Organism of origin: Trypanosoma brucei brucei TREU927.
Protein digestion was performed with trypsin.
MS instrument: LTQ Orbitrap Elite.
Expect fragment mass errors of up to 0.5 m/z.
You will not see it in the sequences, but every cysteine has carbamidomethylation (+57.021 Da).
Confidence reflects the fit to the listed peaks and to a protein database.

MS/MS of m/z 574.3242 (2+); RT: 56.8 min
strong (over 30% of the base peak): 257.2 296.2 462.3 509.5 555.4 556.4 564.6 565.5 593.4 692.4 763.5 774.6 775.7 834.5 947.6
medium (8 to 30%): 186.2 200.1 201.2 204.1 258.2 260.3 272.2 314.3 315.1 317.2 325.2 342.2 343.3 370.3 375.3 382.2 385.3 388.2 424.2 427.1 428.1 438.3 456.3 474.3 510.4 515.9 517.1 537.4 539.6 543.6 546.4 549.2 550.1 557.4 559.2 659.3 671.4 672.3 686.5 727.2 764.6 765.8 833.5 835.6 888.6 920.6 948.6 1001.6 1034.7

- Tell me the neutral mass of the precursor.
  1146.634 Da, obtained as 2 × (m/z − 1.00728).

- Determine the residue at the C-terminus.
  Lysine (K)

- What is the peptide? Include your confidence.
  LSLAAVMSDIK 0.99

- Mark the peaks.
  260.3 y2
375.3 y3
462.3 y4
593.4 y5
692.4 y6
763.5 y7
382.2 y7++
834.5 y8
947.6 y9
1034.7 y10
201.2 b2
314.3 b3
385.3 b4
456.3 b5
555.4 b6
686.5 b7
888.6 b9
1001.6 b10
438.3 b5-H2O
537.4 b6-H2O
565.5 prec-H2O++
764.6 y7 isotope
835.6 y8 isotope
948.6 y9 isotope

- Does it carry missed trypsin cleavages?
  No.